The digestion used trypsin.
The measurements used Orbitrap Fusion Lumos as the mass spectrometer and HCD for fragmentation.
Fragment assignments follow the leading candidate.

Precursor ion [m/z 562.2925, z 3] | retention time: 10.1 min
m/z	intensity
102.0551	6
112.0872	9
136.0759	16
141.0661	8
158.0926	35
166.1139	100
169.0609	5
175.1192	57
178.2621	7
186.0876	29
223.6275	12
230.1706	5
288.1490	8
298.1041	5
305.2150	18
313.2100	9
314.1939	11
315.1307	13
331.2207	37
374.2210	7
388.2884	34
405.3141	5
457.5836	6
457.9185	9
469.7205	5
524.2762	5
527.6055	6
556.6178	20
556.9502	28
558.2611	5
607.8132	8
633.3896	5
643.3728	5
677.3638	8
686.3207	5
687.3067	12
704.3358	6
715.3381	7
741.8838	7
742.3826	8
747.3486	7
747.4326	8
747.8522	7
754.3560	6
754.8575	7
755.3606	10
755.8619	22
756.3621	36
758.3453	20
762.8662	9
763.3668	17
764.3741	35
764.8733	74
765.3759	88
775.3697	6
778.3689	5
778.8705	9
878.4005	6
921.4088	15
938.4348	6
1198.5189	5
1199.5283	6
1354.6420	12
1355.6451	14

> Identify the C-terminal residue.
Arginine, written R.

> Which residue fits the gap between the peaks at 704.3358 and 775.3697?
The two peaks differ by 71.0339; this matches alanine (A), residue mass 71.0371.

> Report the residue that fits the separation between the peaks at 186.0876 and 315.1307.
Subtraction gives 129.0431, which matches the residue mass of glutamate (E) (129.0426).

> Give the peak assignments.
175.1192,y1 +R
331.2207,y2 +R
166.1139,y2++
223.6275,y3++ +D
288.1490,y4++ +E
704.3358,y5 +E
775.3697,y6 +A
938.4348,y7 +Y
469.7205,y7++
457.5836,y8+++ +K(tmtpro)
524.2762,y10+++ +AE
186.0876,b2 +NA
315.1307,b3 +E
747.4326,b4 +K(tmtpro)
374.2210,b4++
1354.6420,b9
313.2100,y2-H2O
314.1939,y2-NH3
558.2611,y4-NH3
686.3207,y5-H2O
687.3067,y5-NH3
758.3453,y6-NH3
921.4088,y7-NH3
677.3638,y8-NH3++
741.8838,y9-NH3++
169.0609,b2-NH3
298.1041,b3-NH3
158.0926,a2
556.6178,precursor-NH3+++
633.3896,internal AEK(tmtpro)
102.0551,imm(E)
112.0872,imm(R-NH3)
136.0759,imm(Y)
305.2150,intact tag
457.9185,y8+++ isotope
556.9502,precursor-NH3+++ isotope
742.3826,y9-NH3++ isotope
1355.6451,b9 isotope

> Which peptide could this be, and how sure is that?
#1 NAEK(tmtpro)YAEEDRR	99%